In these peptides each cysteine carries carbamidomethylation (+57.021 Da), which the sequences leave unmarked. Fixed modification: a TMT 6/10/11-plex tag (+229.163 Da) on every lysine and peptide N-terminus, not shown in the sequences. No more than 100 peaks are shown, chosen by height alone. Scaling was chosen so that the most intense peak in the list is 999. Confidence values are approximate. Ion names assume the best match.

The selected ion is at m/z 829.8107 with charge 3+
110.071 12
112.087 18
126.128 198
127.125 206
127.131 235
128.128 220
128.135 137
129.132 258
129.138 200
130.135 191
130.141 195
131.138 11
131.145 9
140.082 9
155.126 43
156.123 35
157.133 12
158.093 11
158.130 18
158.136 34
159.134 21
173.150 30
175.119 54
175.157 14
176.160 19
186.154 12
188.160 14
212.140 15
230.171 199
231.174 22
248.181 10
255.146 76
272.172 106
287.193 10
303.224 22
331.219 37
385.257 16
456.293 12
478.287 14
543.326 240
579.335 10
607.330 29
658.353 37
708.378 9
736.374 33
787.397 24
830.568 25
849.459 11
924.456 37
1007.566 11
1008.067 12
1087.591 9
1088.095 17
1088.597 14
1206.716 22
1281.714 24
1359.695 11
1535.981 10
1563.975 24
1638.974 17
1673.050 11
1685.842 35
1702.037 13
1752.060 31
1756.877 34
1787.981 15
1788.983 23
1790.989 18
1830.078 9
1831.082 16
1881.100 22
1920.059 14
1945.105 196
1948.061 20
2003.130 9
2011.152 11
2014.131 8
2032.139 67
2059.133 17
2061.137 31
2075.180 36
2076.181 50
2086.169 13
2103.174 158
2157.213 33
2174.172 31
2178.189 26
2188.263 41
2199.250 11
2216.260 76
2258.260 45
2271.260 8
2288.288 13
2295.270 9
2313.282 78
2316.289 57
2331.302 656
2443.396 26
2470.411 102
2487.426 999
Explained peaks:
y1	175.119
y2	272.172
y3	385.257
y4	456.293
y5	543.326
y6	658.353
y7	787.397
y8	924.456
y9	1281.714
y10	1638.974
y11	1752.060
y12	1881.100
y14	2157.213
b1	331.219
b2	478.287
b3	607.330
b4	736.374
b5	849.459
b6	1206.716
b7	1563.975
b9	1830.078
b10	1945.105
b11	2032.139
b12	2103.174
b13	2216.260
y1-NH3	158.093
y2-NH3	255.146
b11-H2O	2014.131
b11-H2O^2+	1007.566
b13-NH3	2199.250
a1	303.224
a3	579.335
a4	708.378
a7	1535.981
a12	2075.180
a13	2188.263
precursor	2487.426
imm. H	110.071
imm. R-NH3	112.087
cleaved tag	230.171
tag reporter	126.128
tag reporter	127.125
tag reporter	127.131
tag reporter	128.128
tag reporter	128.135
tag reporter	129.132
tag reporter	129.138
tag reporter	130.135
tag reporter	130.141
tag reporter	131.138
tag reporter	131.145
cleaved tag iso1	231.174
b11-H2O^2+ iso1	1008.067
b9 iso1	1831.082
a12 iso1	2076.181
Best candidate: TFEELKKHEDSAIPR (secure)
PTMs: only the fixed ones; Elemental formula: C103[13C]12H186N25[15N]3O32; Monoisotopic mass: 2486.4102 Da; Precursor error: +0.0 ppm; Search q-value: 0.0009; From protein: Cell division cycle 5-like protein (CDC5L, Q99459); Protein positions: 751-765; Protein's organism: Homo sapiens; Observed mass: 2486.410 Da

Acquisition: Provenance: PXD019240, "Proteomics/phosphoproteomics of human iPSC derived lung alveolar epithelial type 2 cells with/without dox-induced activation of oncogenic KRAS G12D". This one is from Homo sapiens. Sample details: strain: iPSC line with NKX2-1 GFP and SFTPC tdTomato reporters; material: iPSC-derived alveolar epithelial type 2 cells; genotype: doxycycline-inducible KRAS G12D in AAVS1; extract: whole proteome; tmt mix: doxycycline vs vehicle. Enzyme used for proteolysis: trypsin. Tandem mass spectra were obtained on Q Exactive HF-X. Note that fragments of known charge are reported as if singly charged.